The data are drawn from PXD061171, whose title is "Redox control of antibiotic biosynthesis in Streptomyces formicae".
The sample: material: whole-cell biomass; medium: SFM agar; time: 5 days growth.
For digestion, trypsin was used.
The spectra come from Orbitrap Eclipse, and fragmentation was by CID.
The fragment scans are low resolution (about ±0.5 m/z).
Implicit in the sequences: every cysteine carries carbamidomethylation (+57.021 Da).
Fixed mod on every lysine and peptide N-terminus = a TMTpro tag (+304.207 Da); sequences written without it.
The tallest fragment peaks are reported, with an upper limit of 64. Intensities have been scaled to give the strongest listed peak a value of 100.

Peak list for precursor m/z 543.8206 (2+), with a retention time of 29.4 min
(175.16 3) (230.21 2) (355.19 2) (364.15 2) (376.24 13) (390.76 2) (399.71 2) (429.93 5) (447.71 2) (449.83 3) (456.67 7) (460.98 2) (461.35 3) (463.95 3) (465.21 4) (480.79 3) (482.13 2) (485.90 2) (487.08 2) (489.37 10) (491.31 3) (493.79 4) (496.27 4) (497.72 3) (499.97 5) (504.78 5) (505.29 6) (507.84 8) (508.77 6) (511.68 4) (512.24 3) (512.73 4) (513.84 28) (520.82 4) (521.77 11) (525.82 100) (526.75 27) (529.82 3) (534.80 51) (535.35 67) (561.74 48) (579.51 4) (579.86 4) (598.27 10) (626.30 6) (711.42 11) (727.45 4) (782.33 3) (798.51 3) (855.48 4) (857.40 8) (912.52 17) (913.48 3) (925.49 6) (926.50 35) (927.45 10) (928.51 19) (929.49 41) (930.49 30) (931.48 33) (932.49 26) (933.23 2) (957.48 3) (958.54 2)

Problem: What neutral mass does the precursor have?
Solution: 1085.627 Da; that is (m/z − 1.00728) times 2.

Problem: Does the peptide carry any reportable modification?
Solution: None.

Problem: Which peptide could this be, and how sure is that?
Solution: AIHTANR
Confidence: confident, 99%

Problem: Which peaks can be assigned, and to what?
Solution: 175.16 (y1); 376.24 (b1); 489.37 (b2); 534.80 (prec-H2O++); 598.27 (y5); 626.30 (b3); 711.42 (y6); 727.45 (b4); 798.51 (b5); 912.52 (b6); 913.48 (b6 isotope)